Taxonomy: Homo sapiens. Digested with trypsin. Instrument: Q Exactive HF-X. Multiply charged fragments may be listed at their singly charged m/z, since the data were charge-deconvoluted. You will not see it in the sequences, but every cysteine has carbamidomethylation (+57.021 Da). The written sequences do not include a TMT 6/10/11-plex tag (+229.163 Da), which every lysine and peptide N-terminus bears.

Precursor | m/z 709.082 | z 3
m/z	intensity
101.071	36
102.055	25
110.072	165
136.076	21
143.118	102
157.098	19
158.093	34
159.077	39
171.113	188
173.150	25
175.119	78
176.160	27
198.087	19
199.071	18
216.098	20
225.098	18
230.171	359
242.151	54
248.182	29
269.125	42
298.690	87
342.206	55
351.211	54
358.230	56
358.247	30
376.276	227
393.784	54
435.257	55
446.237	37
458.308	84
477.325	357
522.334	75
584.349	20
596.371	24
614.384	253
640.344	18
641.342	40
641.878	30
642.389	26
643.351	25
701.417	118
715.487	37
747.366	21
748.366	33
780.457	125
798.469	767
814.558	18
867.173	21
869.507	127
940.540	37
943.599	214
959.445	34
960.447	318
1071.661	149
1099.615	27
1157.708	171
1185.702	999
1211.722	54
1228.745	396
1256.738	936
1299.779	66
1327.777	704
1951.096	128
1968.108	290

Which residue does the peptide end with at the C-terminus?
K = lysine.

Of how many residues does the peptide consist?
Its length is 13 residues.

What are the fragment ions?
101.07 is immonium Q, 102.06 is immonium E, 110.07 is immonium H, 225.10 is SH internal, 230.17 is cleaved tag, 298.69 is y3-H2O++, 342.21 is y4-H2O++, 351.21 is y4++, 358.23 is b1+, 358.25 is b2++, 376.28 is y1+, 435.26 is y6++, 477.33 is y2+, 584.35 is b6-H2O++, 596.37 is y3-H2O+, 614.38 is y3+, 701.42 is y4+, 715.49 is b2+, 780.46 is y5-H2O+, 798.47 is y5+, 814.56 is b3+, 869.51 is y6+, 940.54 is y7+, 943.60 is b4+, 1071.66 is b5+, 1157.71 is a6+, 1185.70 is b6+, 1228.75 is a7+, 1256.74 is b7+, 1299.78 is a8+, 1327.78 is b8+

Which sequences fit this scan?
QKVEQNAAPSHTK
How sure: secure, 99%